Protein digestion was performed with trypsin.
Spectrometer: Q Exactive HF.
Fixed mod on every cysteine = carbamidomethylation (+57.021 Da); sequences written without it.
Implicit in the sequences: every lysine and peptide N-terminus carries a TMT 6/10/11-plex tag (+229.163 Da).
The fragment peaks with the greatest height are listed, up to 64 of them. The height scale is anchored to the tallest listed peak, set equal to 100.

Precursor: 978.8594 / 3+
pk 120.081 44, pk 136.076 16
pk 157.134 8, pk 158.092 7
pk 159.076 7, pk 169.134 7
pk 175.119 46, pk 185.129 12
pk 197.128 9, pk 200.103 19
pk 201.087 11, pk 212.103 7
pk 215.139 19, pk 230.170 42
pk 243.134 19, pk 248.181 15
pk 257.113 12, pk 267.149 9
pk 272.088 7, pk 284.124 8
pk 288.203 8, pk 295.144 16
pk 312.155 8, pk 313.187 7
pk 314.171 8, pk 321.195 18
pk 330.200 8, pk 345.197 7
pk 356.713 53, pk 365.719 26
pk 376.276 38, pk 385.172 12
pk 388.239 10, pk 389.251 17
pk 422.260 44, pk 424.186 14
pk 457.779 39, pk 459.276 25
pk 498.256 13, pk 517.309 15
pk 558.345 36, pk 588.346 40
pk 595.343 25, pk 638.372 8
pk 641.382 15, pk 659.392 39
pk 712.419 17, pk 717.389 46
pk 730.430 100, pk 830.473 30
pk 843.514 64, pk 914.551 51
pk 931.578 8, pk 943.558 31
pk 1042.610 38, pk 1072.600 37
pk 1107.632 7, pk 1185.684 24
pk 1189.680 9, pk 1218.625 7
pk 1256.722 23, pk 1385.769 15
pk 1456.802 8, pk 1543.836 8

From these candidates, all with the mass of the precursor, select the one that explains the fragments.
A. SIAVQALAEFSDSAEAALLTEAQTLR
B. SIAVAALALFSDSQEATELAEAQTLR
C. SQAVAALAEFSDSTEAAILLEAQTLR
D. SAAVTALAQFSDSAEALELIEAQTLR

Option D.

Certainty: 0.99
Explained peaks:
| m/z | ion |
|---|---|
| 730.43 | b6 |
| 843.51 | b7 |
| 914.55 | b8 |
| 175.12 | y1 |
| 717.39 | y6 |
| 120.08 | immonium F |
| 230.17 | cleaved tag |
| 588.35 | y5 |
| 659.39 | b5 |
| 1042.61 | b9 |
| 1072.60 | y9 |
| 558.35 | b4 |
| 943.56 | y8 |
| 830.47 | y7 |
| 459.28 | b3 |
| 1185.68 | y10 |
| 1256.72 | y11 |
| 215.14 | internal TL |
| 243.13 | internal LE |
| 200.10 | internal AQ |
| 389.25 | y3 |
| 712.42 | b6-H2O |
| 641.38 | b5-H2O |
| 1385.77 | y12 |
| 517.31 | y4 |
| 185.13 | internal AL |
| 201.09 | internal AE |
| 388.24 | b2 |
| 1189.68 | b10 |
| 197.13 | internal TL-H2O |
| 288.20 | y2 |
| 157.13 | internal AL-CO |
| 1543.84 | y14 |
| 1456.80 | y13 |
| 314.17 | internal EAL |
| 158.09 | y1-NH3 |
| 159.08 | internal SA |
| 313.19 | internal LAQ |